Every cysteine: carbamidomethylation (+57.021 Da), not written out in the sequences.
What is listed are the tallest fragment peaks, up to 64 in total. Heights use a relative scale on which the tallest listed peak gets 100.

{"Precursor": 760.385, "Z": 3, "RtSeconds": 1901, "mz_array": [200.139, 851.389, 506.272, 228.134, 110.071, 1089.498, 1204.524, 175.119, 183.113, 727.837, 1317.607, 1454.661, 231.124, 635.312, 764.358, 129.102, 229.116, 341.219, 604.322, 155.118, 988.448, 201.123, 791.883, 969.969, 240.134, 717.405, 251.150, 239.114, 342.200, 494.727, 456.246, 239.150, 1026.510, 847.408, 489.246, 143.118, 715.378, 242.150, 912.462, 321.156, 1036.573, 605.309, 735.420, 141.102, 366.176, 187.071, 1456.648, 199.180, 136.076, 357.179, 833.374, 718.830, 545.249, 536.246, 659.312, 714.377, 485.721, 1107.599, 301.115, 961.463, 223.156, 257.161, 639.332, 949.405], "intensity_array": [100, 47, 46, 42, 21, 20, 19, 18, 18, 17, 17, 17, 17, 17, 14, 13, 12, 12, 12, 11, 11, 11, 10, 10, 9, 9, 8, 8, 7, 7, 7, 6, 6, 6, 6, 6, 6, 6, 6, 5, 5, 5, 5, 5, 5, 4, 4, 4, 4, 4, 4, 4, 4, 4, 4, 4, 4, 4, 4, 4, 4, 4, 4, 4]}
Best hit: NLIDLQKHLDTHSEEPAYR
Est. probability: 99%
Mods: none; Chemical formula: C99H155N29O33; Monoisotopic mass: 2278.1342 Da; Cleavages seen: 14 of 18; Residues whose order the peaks leave open: N1-L2, L5-Q6, P16-Y18
Marked peaks:
200.139,a2
851.389,y7
506.272,y4
228.134,b2
110.071,imm(H)
1089.498,y9
1204.524,y10
175.119,y1
727.837,y12^2
1317.607,y11
1454.661,y12
635.312,y5
764.358,y6
229.116,int ID
341.219,b3
988.448,y8
201.123,int ID-CO
791.883,y13^2
969.969,y16^2
251.150,int HL
239.114,int TH
342.200,int LID
494.727,y8^2
456.246,b4
1026.510,y17^2
847.408,y14-NH3^2
489.246,y4-NH3
242.150,int LQ
912.462,y15^2
321.156,y2-NH3
366.176,int HLD
136.076,imm(Y)
357.179,int DLQ
833.374,y7-H2O
718.830,y12-H2O^2
545.249,y9^2
536.246,y9-H2O^2
659.312,y11^2
485.721,y8-H2O^2
961.463,y16-NH3^2
223.156,int HL-CO
257.161,int QK

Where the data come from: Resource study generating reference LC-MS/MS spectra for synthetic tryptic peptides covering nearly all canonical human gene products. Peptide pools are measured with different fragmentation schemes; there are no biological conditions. Fragmented by HCD. Source: synthetic peptides.